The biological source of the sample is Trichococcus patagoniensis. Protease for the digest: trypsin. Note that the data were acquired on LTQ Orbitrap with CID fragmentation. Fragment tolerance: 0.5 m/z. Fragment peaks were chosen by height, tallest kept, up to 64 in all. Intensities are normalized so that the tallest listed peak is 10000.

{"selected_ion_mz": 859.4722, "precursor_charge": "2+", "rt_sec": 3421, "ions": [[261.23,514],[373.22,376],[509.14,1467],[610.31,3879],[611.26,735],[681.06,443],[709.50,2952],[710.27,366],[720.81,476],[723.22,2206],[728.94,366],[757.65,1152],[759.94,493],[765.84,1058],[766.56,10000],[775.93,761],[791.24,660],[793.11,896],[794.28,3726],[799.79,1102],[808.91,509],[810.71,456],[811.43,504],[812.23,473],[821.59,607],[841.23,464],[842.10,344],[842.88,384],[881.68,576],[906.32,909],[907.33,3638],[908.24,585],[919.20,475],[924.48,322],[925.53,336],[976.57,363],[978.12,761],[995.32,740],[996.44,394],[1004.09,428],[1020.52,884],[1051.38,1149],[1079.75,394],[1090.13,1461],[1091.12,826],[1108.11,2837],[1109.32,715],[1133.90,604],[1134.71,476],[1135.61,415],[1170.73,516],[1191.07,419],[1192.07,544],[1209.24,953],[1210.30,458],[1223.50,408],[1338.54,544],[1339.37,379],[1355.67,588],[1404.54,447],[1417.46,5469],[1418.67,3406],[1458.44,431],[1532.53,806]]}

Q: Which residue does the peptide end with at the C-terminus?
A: It is lysine (K).

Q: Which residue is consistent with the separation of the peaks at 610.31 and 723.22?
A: The gap amounts to 112.91; the matching residue is leucine or isoleucine (L/I) at residue mass 113.08.

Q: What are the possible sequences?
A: {"SVNPWNILAITFTNK": "99%"}

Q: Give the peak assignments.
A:
- 509.14: y4
- 610.31: y5
- 723.22: y6
- 794.28: y7
- 907.33: y8
- 1020.52: y9
- 1417.46: y12
- 709.50: y12++
- 766.56: y13++
- 924.48: b8
- 995.32: b9
- 681.06: b6-NH3
- 793.11: b7-H2O
- 906.32: b8-H2O
- 1338.54: b12-H2O
- 611.26: y5 M+1
- 908.24: y8 M+1
- 996.44: b9 M+1
- 1339.37: b12-H2O M+1

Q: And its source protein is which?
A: ATP-dependent DNA helicase (C8U37_10698, A0A2T5IMH2), residues 52 to 66.

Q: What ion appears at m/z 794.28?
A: The annotation at m/z 794.28 is y7, which stands for the last 7 residues (AITFTNK), charge 1+.